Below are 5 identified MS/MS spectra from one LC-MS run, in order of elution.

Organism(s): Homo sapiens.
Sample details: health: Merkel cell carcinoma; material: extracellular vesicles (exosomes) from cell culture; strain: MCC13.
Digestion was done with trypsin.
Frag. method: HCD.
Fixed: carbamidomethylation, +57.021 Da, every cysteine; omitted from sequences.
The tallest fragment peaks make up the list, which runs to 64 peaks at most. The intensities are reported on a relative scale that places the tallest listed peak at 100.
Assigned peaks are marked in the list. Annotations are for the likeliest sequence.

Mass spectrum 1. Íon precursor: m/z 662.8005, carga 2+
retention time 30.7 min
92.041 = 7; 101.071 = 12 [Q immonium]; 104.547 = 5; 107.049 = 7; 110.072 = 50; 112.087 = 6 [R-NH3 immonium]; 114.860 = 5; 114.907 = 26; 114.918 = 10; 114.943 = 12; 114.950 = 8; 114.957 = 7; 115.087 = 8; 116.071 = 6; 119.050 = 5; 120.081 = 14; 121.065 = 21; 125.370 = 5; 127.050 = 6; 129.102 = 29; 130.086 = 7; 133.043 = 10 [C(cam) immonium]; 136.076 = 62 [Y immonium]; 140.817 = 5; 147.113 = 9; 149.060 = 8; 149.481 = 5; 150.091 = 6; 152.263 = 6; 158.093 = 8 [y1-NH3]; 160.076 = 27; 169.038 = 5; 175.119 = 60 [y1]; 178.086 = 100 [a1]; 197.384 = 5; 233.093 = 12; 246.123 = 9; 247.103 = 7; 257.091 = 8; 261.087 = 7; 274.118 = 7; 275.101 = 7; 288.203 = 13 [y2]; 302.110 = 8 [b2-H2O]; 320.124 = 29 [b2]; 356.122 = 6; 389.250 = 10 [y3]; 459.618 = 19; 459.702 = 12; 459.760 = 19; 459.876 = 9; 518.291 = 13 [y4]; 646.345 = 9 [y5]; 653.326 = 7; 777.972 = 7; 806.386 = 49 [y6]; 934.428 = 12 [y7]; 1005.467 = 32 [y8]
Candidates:
* [Acetyl]-YNAQCQETIR - very high
Elemental formula: C54H85N17O20S
Precursor neutral mass: 1323.586 Da

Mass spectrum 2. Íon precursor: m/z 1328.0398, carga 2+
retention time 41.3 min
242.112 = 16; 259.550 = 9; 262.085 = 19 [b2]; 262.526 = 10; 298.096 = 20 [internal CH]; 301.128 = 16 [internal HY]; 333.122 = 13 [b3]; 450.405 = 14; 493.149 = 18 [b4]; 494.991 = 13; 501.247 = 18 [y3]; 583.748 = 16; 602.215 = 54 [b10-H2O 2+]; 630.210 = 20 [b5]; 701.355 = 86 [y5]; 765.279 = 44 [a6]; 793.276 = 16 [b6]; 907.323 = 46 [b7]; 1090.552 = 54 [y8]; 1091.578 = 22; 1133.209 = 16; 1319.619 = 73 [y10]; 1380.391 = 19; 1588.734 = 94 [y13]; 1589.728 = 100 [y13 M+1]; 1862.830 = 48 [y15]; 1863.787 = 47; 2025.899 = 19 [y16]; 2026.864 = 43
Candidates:
* TCACHYNCPGDNDIFESLYYR - very high
Elemental formula: C113H159N31O38S3
Precursor neutral mass: 2654.065 Da

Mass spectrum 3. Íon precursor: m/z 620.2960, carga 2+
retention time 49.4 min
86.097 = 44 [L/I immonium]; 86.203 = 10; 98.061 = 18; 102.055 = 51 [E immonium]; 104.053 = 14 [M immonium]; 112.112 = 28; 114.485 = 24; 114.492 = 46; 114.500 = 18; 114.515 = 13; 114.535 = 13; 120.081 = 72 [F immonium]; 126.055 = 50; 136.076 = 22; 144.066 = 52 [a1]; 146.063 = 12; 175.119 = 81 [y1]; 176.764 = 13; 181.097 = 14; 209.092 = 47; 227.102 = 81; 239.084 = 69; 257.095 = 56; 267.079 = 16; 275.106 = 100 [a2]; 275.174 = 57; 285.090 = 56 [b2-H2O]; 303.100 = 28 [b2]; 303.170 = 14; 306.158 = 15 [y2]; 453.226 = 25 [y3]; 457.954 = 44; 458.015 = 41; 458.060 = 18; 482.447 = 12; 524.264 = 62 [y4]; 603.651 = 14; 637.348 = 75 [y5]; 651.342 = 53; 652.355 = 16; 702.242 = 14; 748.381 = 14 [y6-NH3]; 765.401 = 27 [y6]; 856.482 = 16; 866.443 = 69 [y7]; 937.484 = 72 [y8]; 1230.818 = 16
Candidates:
* [Acetyl]-EMATQLAFMR - very high
Elemental formula: C53H86N14O16S2
Precursor neutral mass: 1238.577 Da

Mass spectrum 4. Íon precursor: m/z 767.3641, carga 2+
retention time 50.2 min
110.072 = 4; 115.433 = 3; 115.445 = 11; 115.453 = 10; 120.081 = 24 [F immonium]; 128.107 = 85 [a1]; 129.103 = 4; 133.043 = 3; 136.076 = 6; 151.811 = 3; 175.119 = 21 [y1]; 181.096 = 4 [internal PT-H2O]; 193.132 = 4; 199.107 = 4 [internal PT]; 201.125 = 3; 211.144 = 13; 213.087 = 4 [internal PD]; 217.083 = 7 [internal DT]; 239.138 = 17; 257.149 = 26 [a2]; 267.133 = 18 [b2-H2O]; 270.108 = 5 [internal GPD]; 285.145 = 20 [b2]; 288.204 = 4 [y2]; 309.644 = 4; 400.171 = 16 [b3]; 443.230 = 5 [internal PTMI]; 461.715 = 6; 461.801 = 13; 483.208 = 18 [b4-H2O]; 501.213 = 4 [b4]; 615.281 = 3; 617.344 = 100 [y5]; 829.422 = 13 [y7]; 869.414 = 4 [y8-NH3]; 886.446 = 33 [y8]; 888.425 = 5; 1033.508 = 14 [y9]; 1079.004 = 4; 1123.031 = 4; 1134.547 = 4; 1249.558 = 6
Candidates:
* [Acetyl]-LEDTFGPDPTMIR - very high
Elemental formula: C67H104N16O23S
Precursor neutral mass: 1532.714 Da

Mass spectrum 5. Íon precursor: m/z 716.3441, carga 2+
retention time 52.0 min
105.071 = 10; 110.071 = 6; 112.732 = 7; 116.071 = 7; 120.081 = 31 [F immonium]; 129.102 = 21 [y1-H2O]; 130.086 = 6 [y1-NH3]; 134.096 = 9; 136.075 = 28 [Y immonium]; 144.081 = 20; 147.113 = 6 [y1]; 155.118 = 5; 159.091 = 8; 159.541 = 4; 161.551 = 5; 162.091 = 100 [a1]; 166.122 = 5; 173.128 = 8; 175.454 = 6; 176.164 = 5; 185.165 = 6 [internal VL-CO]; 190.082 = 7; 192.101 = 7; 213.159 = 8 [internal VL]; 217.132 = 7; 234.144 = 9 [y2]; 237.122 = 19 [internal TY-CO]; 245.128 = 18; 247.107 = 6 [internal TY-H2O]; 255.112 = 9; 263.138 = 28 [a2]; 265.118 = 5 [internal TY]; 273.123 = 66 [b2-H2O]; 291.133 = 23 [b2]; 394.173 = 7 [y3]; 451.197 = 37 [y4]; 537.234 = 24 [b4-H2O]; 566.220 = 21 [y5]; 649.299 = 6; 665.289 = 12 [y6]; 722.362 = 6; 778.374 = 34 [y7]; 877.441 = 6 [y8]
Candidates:
* [Acetyl]-FTYTVLVDGCSK - very high
Elemental formula: C64H98N14O21S
Precursor neutral mass: 1430.674 Da